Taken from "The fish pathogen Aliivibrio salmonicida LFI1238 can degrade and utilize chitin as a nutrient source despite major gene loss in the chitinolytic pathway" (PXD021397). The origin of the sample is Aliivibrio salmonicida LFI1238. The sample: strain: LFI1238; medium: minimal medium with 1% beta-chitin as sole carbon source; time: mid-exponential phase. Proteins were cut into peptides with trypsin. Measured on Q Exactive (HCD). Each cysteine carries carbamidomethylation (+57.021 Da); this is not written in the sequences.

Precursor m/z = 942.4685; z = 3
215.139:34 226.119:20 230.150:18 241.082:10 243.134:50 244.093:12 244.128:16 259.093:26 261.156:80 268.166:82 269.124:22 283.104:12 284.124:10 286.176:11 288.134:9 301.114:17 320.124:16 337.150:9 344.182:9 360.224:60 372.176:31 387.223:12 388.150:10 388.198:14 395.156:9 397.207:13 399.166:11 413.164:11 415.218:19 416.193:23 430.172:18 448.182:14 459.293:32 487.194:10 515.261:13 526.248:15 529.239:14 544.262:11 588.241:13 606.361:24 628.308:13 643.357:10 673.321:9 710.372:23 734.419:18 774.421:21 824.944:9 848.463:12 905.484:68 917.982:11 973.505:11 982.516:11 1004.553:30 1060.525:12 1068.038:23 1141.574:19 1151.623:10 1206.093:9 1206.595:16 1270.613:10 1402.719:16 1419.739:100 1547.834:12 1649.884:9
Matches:
  ATIEEFGDQWTKPGNFVGNGAFVVNK: 0.99
Mods: none; Chemical formula: C129H189N33O39; Backbone bonds with an ion: 17 of 25; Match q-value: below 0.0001; Taxon: Aliivibrio salmonicida; Order not shown by the fragments: A1-I3, G7-Q9, P13-N15, G20-A21, N25-K26
Annotated peaks:
215.139 34 TI internal
226.119 20 ?
230.150 18 y4(2+)
241.082 10 EE-H2O internal
243.134 50 IE internal
244.093 12 DQ internal
244.128 16 y2-NH3
259.093 26 EE internal
261.156 80 y2
268.166 82 b3-H2O
269.124 22 PGN internal
283.104 12 ?
284.124 10 ?
286.176 11 b3
288.134 9 WT internal
301.114 17 GDQ internal
320.124 16 FGD internal
337.150 9 ?
344.182 9 TIE internal
360.224 60 y3
372.176 31 IEE internal
387.223 12 a4
388.150 10 ?
388.198 14 ?
395.156 9 ?
397.207 13 b4-H2O
399.166 11 ?
413.164 11 ?
415.218 19 b4
416.193 23 QWT internal
430.172 18 DQW internal
448.182 14 FGDQ internal
459.293 32 y4
487.194 10 GDQW internal
515.261 13 PGNFV internal
526.248 15 b5-H2O
529.239 14 ?
544.262 11 b5
588.241 13 ?
606.361 24 y5
628.308 13 ?
643.357 10 ?
673.321 9 b6-H2O
710.372 23 y14(2+)
734.419 18 y7
774.421 21 y15(2+)
824.944 9 y16(2+)
848.463 12 y8
905.484 68 y9
917.982 11 y17(2+)
973.505 11 y18-NH3(2+)
982.516 11 ?
1004.553 30 y10
1060.525 12 ?
1068.038 23 y20(2+)
1141.574 19 y21(2+)
1151.623 10 y11
1206.093 9 y22(2+)
1206.595 16 y22(2+) iso1
1270.613 10 y23(2+)
1402.719 16 y14-NH3
1419.739 100 y14
1547.834 12 y15
1649.884 9 ?